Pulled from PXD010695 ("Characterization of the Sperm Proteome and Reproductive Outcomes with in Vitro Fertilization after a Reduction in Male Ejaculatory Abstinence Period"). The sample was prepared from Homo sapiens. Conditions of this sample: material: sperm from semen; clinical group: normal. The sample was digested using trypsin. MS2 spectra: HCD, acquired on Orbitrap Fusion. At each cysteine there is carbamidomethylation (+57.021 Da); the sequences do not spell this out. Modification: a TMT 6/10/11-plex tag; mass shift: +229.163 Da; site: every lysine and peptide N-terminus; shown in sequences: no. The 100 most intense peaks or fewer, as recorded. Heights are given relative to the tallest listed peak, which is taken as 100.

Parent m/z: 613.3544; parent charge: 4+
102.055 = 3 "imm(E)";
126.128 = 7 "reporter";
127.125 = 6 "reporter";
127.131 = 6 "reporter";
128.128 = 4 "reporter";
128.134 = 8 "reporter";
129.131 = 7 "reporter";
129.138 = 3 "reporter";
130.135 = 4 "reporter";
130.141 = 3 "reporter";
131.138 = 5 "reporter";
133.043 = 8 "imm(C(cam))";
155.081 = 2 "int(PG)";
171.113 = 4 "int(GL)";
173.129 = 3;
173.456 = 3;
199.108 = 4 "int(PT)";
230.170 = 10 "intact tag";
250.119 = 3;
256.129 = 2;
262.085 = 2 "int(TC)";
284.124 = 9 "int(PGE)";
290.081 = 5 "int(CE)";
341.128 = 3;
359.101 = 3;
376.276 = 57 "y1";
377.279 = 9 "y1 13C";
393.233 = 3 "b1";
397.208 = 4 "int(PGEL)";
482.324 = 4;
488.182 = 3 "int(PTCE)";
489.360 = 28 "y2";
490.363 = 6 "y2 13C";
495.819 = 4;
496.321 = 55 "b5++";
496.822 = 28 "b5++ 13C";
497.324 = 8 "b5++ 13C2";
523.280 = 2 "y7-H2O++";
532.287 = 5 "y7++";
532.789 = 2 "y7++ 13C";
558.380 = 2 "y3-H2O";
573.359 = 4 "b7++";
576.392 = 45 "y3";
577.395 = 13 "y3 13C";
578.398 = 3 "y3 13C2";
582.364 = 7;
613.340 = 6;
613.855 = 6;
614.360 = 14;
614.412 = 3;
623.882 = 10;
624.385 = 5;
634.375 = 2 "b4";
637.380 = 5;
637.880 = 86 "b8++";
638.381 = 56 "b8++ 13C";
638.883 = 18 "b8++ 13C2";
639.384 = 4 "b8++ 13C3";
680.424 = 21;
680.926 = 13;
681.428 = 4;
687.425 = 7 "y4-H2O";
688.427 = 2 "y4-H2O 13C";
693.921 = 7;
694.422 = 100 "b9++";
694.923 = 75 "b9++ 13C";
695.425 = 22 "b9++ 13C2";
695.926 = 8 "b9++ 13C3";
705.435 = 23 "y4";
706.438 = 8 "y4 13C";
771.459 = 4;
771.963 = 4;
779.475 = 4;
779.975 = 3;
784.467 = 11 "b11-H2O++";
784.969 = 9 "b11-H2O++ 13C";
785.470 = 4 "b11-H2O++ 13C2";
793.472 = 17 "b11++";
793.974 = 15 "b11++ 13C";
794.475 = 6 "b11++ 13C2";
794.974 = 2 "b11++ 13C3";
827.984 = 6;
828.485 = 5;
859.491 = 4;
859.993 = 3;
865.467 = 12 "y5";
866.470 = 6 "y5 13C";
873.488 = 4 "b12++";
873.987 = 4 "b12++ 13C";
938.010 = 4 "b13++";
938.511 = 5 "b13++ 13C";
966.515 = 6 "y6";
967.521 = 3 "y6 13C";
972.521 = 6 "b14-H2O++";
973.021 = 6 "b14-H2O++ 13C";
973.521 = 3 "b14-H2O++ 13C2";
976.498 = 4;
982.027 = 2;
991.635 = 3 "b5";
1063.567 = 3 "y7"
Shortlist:
* YAGLKPGELPTCESLK (prob. 99%)
Mods: only the fixed ones; Calculated monoisotopic mass: 2449.3859 Da; Error: +1.1 ppm; Backbone bonds with an ion: 12 of 15; Protein: Phosphoglycerate mutase 2 (PGAM2, P15259); Protein positions: 142-157; Taxon: Homo sapiens